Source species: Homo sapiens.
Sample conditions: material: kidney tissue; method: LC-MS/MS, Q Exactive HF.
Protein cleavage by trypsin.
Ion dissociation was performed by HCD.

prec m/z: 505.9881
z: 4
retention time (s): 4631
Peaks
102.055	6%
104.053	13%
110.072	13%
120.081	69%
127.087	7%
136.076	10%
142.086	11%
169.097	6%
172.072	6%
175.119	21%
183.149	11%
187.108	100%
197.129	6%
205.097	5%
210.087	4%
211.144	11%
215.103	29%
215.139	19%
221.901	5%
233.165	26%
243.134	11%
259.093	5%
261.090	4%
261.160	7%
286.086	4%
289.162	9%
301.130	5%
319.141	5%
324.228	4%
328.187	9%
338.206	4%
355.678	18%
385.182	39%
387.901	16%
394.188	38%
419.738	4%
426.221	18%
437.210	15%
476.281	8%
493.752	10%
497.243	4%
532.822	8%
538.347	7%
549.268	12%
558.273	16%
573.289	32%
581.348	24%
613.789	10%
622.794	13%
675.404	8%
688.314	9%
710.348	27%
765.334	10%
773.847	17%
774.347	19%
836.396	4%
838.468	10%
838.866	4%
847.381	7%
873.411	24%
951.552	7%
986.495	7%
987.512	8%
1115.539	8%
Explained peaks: 175.12 (y1 +R); 289.16 (y2 +N); 426.22 (y3 +H); 573.29 (y4 +F); 710.35 (y5 +H); 355.68 (y5++); 873.41 (y6 +Y); 437.21 (y6++); 986.50 (y7 +I); 493.75 (y7++); 1115.54 (y8 +E); 558.27 (y8++); 622.79 (y9++ +E); 688.31 (y10++ +M); 773.85 (y12++ +GN); 847.38 (y13++ +F); 215.10 (b2 +DV); 328.19 (b3 +L); 549.27 (y8-H2O++); 613.79 (y9-H2O++); 765.33 (y12-NH3++); 838.87 (y13-NH3++); 187.11 (a2); 172.07 (GN internal); 205.10 (FG internal); 215.14 (EI-CO internal); 233.17 (LF-CO internal); 243.13 (EI internal); 259.09 (EE internal); 261.09 (ME internal); 261.16 (LF internal); 301.13 (YH internal); 319.14 (FGN internal); 102.06 (imm. E); 104.05 (imm. M); 110.07 (imm. H); 120.08 (imm. F); 136.08 (imm. Y); 774.35 (y12++ M+1)
Matches:
  DVLFGNMEEIYHFHNR	0.99
Modified residues: none; Molecular formula: C91H129N25O26S; Calculated monoisotopic mass: 2019.9261 Da; Intensity explained: 71%; Cleavages seen: 13 of 15; Taxon: Homo sapiens; Order taken from the database: D1-V2, G5-N6